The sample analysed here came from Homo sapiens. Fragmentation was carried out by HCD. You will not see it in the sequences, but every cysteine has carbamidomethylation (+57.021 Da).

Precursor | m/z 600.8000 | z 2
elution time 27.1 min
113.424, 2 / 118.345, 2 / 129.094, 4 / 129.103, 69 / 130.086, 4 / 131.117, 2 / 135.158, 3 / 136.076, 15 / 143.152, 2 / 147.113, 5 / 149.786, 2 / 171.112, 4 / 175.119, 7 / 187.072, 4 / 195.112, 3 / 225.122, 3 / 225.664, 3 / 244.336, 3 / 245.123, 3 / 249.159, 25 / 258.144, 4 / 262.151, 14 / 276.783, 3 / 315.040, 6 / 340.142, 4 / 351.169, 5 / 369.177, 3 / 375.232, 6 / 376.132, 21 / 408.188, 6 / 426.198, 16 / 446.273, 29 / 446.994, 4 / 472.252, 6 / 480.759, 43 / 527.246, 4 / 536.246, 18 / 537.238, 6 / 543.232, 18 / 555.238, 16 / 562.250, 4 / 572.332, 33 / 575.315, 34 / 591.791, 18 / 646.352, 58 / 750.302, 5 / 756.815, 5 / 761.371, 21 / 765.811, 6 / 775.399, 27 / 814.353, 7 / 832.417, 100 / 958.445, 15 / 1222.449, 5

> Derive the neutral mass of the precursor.
(m/z − 1.00728) × 2 = 1199.585 Da.

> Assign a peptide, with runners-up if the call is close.
[-17.0265]-QEKGEAEALSR (99%)

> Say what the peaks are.
y(1) 175.119
GE internal 187.072
y(2)-NH3 245.123
EK internal 258.144
y(2) 262.151
b(3)-H2O 351.169
b(3) 369.177
y(3) 375.232
b(4)-H2O 408.188
b(4) 426.198
y(4) 446.273
y(9)++ 480.759
a(5) 527.246
b(5) 555.238
y(5) 575.315
precursor-H2O++ 591.791
y(6) 646.352
y(7) 775.399
y(8) 832.417

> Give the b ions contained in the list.
b3, b4 and b5.